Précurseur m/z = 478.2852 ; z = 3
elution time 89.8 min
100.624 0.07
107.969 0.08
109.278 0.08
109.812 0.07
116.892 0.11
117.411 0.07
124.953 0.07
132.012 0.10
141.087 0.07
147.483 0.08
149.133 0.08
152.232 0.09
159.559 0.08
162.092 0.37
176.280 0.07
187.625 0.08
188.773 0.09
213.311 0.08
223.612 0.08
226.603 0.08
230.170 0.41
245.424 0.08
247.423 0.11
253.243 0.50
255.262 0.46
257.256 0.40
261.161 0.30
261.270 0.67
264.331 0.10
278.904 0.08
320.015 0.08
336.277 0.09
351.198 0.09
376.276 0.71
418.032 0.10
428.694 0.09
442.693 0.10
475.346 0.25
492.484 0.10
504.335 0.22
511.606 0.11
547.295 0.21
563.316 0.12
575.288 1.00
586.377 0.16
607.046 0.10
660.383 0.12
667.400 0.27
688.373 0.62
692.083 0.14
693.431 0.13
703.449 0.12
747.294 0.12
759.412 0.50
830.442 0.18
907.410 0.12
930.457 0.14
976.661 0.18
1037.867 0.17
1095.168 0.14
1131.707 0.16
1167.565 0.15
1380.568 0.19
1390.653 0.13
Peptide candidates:
1) (tmt)-ESELAAQVK(tmt) | near certain
Elemental formula: C57[13C]8H111N13[15N]2O20
Mass error: -0.1 ppm
Bond coverage: 6 of 8
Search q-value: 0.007
Residues whose order the peaks leave open: E1-E3
Matched peaks: 230.170 tag ion | 376.276 y1 | 475.346 y2 | 547.295 a3 | 575.288 b3 | 586.377 y3-NH3 | 688.373 b4 | 759.412 b5 | 830.442 b6

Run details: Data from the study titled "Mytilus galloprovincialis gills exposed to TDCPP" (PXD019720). The biological material was derived from Mytilus galloprovincialis. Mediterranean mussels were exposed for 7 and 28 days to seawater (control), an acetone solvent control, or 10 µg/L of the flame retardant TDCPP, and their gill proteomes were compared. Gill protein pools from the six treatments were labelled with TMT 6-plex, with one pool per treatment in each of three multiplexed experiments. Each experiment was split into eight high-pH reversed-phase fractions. The sample: run type: fraction series; material: gills; mixed conditions: control, solvent control (acetone) and TDCPP 10 µg/L at 7 and 28 days; extract: high pH reversed-phase peptide fraction; fraction: fraction 3. Digest: trypsin. Instrument | LTQ Orbitrap Elite.